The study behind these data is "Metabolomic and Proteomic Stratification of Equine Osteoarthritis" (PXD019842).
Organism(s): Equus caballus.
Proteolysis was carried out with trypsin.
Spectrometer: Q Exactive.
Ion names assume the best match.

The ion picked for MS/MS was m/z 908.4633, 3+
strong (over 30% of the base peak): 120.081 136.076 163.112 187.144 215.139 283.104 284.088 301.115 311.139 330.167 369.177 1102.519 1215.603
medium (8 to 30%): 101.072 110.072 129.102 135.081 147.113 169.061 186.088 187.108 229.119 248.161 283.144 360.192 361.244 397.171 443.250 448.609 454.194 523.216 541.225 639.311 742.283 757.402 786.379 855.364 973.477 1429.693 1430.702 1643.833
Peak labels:
  101.072 a1
  110.072 immonium H
  120.081 immonium F
  129.102 y1-H2O
  136.076 immonium Y
  147.113 y1
  169.061 b2-NH3
  186.088 b2
  187.108 int SV
  187.144 int LT-CO
  215.139 int LT
  229.119 int DL
  248.161 y2
  283.104 b3-H2O
  283.144 int FY-CO
  284.088 b3-NH3
  301.115 b3
  311.139 int FY
  330.167 int TLD
  361.244 y3
  397.171 b4-NH3
  443.250 int LTLD
  454.194 b5-NH3
  541.225 b6-NH3
  639.311 b7-H2O
  757.402 y6
  786.379 b8-H2O
  973.477 y8
  1102.519 y9
  1215.603 y10
  1429.693 y12
  1430.702 y12 isotope
  1643.833 y14
Best hit: QGDLGSVFYLTLDVLETDC(+57.02)HVLTK (probable)
Elemental formula: C121H191N29O40S
Monoisotopic mass: 2722.3524 Da
Neutral mass: 2722.368 Da
Stretches of unproven order: Q1-G2, L4-L10, T11-L12, D13-V14, T17-D18, C19-V21